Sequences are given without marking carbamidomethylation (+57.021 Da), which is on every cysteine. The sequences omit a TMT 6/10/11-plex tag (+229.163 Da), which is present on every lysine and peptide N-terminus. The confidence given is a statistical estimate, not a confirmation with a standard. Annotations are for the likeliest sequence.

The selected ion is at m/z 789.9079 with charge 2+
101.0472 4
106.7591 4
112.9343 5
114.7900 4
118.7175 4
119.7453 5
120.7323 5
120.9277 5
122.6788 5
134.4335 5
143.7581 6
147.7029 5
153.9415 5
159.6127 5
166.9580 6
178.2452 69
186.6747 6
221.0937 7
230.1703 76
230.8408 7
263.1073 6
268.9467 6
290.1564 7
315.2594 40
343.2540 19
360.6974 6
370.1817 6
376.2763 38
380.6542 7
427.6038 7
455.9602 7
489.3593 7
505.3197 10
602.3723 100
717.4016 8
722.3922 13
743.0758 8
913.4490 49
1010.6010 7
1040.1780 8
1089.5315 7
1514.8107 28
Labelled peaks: 376.2763 -> y1 +K | 505.3197 -> y2 +E | 602.3723 -> y3 +P | 717.4016 -> y4 +D | 1089.5315 -> y7 +NEE | 343.2540 -> b1 +I | 913.4490 -> b6-CH4SO | 315.2594 -> a1 | 230.1703 -> cleaved tag
Suggested sequence: IM[Oxidation]NEEDPEK (very strong)
Formula: C61[13C]8H113N13[15N]2O24S; Monoisotopic mass: 1577.8013 Da; Precursor mass error: -0.0 ppm; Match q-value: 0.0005; Species: Homo sapiens; Observed mass: 1577.801 Da; Order not fixed by the main ion series: N3-E5

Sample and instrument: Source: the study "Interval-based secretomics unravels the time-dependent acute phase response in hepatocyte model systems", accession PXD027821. Species of origin: Homo sapiens. Conditions of this sample: material: secretome (cell culture supernatant). Proteolytic enzyme: trypsin. MS instrument: Q Exactive.